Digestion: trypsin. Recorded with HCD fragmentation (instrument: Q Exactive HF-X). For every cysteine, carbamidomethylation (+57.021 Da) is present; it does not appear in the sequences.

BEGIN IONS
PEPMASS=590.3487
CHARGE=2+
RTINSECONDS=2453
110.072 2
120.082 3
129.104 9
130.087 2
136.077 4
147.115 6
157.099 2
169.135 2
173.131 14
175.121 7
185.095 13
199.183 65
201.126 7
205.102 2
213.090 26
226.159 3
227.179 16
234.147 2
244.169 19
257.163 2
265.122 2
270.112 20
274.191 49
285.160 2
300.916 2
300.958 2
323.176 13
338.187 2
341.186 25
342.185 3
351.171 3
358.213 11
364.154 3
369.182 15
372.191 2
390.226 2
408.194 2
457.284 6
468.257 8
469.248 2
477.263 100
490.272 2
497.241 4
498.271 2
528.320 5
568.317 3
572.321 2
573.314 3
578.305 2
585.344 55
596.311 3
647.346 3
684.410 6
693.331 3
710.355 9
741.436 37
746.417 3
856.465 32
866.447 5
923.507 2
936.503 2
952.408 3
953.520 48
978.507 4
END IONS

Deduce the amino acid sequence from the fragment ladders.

The neutral mass calculated from the precursor m/z 590.3487 and charge 2+ is 1178.683 Da.

In the y series, reading runs from the C-terminus and begins at water plus a proton (19.018):
y1 147.115: +128.097 = K
y2 244.169: +97.054 = P
y3 358.213: +114.044 = N
y4 457.284: +99.071 = V
y5 528.320: +71.036 = A
y6 585.344: +57.024 = G
y7 684.410: +99.066 = V
y8 741.436: +57.026 = G
y9 856.465: +115.029 = D
y10 953.520: +97.055 = P
Beyond the last y ion, up to the whole peptide (MH+): 226.17 = a mass that would fit L/I + L/I

Combined: <226.17>PDGVGAVNPK. These steps give only the mass of each gap.

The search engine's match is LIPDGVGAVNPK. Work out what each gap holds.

The gap of 226.17 is LI, calculated 226.168.
The whole peptide comes to 1178.666 Da, against 1178.683 measured.

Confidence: almost certain
Assigned peaks: y1 = 147.115; y2 = 244.169; y3 = 358.213; y4 = 457.284; y5 = 528.320; y6 = 585.344; y7 = 684.410; y8 = 741.436; y9 = 856.465; y10 = 953.520; y10++ = 477.263; b2 = 227.179; y1-H2O = 129.104; y1-NH3 = 130.087; y2-H2O = 226.159; y3-NH3 = 341.186; y6-NH3 = 568.317; y10-H2O++ = 468.257; a2 = 199.183; int. GV = 157.099; int. PD-CO = 185.095; int. PD = 213.090; int. PDG = 270.112; int. AVN = 285.160; int. GAVN = 342.185; int. PDGV = 369.182; int. PDGVGA = 497.241